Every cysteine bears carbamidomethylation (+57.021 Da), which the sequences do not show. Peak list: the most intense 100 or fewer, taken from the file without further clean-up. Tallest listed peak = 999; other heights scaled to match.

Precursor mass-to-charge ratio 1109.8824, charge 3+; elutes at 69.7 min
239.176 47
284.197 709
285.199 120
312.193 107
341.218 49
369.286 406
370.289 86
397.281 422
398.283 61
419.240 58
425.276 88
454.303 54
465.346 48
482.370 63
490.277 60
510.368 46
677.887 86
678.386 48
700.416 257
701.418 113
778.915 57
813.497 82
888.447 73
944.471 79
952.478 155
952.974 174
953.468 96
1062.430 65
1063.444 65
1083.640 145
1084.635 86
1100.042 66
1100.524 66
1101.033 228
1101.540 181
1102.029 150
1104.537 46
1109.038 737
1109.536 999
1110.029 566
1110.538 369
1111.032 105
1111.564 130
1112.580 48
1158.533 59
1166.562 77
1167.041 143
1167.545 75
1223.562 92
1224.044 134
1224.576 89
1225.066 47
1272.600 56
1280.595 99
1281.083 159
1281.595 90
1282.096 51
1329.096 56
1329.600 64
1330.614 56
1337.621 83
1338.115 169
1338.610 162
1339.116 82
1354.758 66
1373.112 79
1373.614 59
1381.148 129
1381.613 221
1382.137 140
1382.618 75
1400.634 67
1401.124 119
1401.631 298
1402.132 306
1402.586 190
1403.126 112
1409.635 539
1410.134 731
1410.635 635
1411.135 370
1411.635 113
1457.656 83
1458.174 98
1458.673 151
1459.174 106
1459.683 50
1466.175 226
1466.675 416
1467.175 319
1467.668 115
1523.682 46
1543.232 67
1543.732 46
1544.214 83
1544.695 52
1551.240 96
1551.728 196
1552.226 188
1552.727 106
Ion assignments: y3 +PFR (419.24), y4 +A (490.28), y6 +PL (700.42), y7 +L (813.50), y10 +GNV (1083.64), y12 +RD (1354.76), y12^2 (677.89), y14^2 +SD (778.92), y16^2 +EW(diox) (952.48), y20^2 (1166.56), y21^2 +N (1223.56), y22^2 +N (1280.60), y23^2 +N (1337.62), y24^2 +S (1381.15), y25^2 +G (1409.64), y26^2 +L (1466.18), y28^2 +GL (1551.24), b3 +IIG (284.20), b4 +L (397.28), b5 +L (510.37), b11 (1111.56), y19-H2O^2 (1100.04), y19-NH3^2 (1100.52), y23-NH3^2 (1329.10), y25-H2O^2 (1400.63), y26-NH3^2 (1457.66), a4 (369.29), a5 (482.37), int. GLLG (341.22), b3+i (285.20), a4+i (370.29), b4+i (398.28), y12^2+i (678.39), y6+i (701.42), y16^2+i (952.97), y16^2+2i (953.47), y10+i (1084.64), y23-NH3^2+i (1329.60), y23^2+i (1338.12), y23^2+2i (1338.61), y23^2+3i (1339.12), y25-H2O^2+i (1401.12), y25-H2O^2+2i (1401.63), y25-H2O^2+3i (1402.13), y25^2+i (1410.13), y25^2+2i (1410.64), y25^2+3i (1411.14), y26^2+i (1466.68), y26^2+2i (1467.18), y26^2+3i (1467.67)
Call: IIGLLGSNNNDPTDEW(diox)SDRDGNVLPLAPFR
Estimated confidence: fairly high
Modifications: dioxidation on W16; Formula: C144H223N41O50; Monoisotopic mass: 3326.6167 Da; Mass error: +2.6 ppm; Intensity explained: 56%; Source protein: VWFD domain-containing protein (CAUS1442_LOCUS2812, A0A7R9WQ56); Residues: 916-945; Neutral mass: 3326.625 Da; Order not fixed by the main ion series: P12-D14, E15-W16, S17-D18, R19-D20, G21-V23, P25-L26, P28-R30

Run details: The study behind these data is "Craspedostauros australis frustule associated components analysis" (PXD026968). The sample is from Craspedostauros australis. Recorded for this sample: material: frustule (cell wall) extract. Proteins were digested with trypsin. The instrument was Q Exactive HF.